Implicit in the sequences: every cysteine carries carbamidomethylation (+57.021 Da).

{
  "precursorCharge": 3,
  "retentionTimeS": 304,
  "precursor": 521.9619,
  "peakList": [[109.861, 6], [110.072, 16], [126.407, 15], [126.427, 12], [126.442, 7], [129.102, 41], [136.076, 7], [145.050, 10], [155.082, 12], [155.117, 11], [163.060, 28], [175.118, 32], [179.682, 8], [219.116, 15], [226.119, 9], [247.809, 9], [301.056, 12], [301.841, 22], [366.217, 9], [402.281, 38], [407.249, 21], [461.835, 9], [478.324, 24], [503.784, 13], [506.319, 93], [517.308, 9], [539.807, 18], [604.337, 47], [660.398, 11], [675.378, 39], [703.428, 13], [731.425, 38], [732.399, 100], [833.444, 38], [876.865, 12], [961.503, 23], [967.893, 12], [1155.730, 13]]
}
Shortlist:
1. LRHVPGATGASDVKR	0.99
Elemental formula: C66H114N24O20 | Theoretical neutral mass: 1562.8641 Da | Precursor error: -0.2 ppm | Protein: Peptidase S59 domain-containing protein (SMACR_03414, A0A8S8ZGR2) | Location: 1781-1795 | Species: Sordaria macrospora | Stretches of unproven order: L1-H3, V13-K14
Assigned peaks: 175.12 is y1+, 402.28 is y3+, 517.31 is y4+, 604.34 is y5+, 675.38 is y6+, 732.40 is y7+, 833.44 is y8+, 961.50 is y10+, 407.25 is b3+, 506.32 is b4+, 660.40 is b6+, 731.43 is b7+, 366.22 is b7++, 478.32 is a4+, 155.08 is int PG, 226.12 is int PGA, 110.07 is immonium H

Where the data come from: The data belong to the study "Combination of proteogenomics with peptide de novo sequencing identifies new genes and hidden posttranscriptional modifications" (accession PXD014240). Sample species: Sordaria macrospora. Recorded for this sample: strain: R19027 (wild type); genotype: wild type; genome: PRJNA391581; material: mycelium; time: 7 days; medium: BMM liquid medium; method: trypsin digestion, pH 8. Proteins were proteolysed with trypsin.